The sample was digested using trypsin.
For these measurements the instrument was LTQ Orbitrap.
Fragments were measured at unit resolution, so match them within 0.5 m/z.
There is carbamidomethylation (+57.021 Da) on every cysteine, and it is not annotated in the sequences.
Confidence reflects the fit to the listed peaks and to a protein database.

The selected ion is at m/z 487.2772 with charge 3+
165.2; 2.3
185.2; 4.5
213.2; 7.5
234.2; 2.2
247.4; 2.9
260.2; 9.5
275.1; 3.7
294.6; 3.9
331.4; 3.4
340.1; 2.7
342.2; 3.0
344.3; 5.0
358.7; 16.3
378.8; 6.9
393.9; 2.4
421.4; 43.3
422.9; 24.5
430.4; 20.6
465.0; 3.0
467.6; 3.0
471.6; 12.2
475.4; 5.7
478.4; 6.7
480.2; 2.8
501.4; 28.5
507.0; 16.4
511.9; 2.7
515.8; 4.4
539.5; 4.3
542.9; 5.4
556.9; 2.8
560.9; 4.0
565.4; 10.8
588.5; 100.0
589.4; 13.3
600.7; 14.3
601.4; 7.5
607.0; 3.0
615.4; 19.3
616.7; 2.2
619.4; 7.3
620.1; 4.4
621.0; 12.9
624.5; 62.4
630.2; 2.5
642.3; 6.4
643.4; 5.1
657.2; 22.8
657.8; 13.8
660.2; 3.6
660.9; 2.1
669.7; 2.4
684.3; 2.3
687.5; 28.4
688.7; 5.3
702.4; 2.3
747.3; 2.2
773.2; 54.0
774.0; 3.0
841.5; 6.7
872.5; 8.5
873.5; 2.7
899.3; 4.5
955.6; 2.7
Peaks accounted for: 588.5 = y_6; 624.5 = y_12 2+; 421.4 = y_9 2+; 501.4 = y_5; 687.5 = y_7; 430.4 = y_4; 615.4 = y_12-H2O 2+; 507.0 = b_10-H2O 2+; 358.7 = b_6 2+; 600.7 = b_12 2+; 657.8 = b_13 2+; 589.4 = y_6 iso1; 471.6 = b_9-H2O 2+; 565.4 = b_11 2+; 260.2 = y_2; 872.5 = b_8; 213.2 = b_2; 619.4 = b_5; 478.4 = y_10 2+; 688.7 = y_7 iso1; 344.3 = y_7 2+; 185.2 = a_2; 515.8 = b_10 2+; 331.4 = y_3; 342.2 = b_3; 873.5 = b_8 iso1; 955.6 = y_10
Peptide call: VIEYNPGVSAVAIK (very high, 99%)
Modified residues: none; Chemical formula: C67H110N16O20; Theoretical neutral mass: 1458.8082 Da; Mass error: +1.1 ppm; Cleavages seen: 12 of 13; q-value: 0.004; Neutral mass: 1458.810 Da